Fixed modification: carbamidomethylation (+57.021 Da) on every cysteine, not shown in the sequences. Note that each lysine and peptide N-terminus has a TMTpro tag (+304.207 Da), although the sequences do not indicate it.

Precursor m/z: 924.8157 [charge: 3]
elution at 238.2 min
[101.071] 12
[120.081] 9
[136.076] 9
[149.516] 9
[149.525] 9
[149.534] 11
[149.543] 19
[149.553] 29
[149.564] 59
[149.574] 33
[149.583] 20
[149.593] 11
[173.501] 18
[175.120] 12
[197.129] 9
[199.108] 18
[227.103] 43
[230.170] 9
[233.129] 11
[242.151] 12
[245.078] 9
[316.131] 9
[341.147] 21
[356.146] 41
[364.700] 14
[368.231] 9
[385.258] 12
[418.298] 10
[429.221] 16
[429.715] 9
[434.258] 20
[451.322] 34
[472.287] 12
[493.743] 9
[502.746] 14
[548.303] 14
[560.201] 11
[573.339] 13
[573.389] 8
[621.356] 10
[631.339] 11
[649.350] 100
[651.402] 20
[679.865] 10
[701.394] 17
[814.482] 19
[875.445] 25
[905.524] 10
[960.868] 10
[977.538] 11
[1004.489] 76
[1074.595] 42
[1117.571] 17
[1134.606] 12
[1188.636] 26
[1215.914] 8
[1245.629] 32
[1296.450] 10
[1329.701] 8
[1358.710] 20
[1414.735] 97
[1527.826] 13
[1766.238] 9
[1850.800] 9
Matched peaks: 101.071 (immonium Q), 136.076 (immonium Y), 175.120 (y1+), 199.108 (TP internal), 227.103 (PE internal), 242.151 (LQ internal), 341.147 (PEN internal), 356.146 (PEE internal), 368.231 (y3-NH3+), 385.258 (y3+), 434.258 (b1+), 472.287 (y4+), 548.303 (b2+), 573.339 (y5+), 621.356 (a3+), 631.339 (b3-H2O+), 649.350 (b3+), 701.394 (y6+), 814.482 (y7+), 875.445 (b5+), 977.538 (y8+), 1004.489 (b6+), 1074.595 (y9+), 1117.571 (b7+), 1188.636 (y10+), 1245.629 (b8+), 1358.710 (b9+), 1414.735 (y12+), 1527.826 (y13+)
Peptide matches:
#1 ENTPEELQLPENPYLQTSPLR [99%]
Mods: only the fixed ones
Elemental formula: C116[13C]7H195N29[15N]2O41
Mass error: -1.8 ppm
Intensity explained: 60%
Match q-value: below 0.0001
Source protein: Cingulin-like protein 1 (Cgnl1, Q6AW69)
Location: 96-116
Organism: Mus musculus
Observed mass: 2771.425 Da
Order taken from the database: P4-E5, P10-E11, P19-L20

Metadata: Organism(s): Mus musculus. Enzyme used for proteolysis: trypsin. Instrument: Orbitrap Fusion; fragmentation: HCD.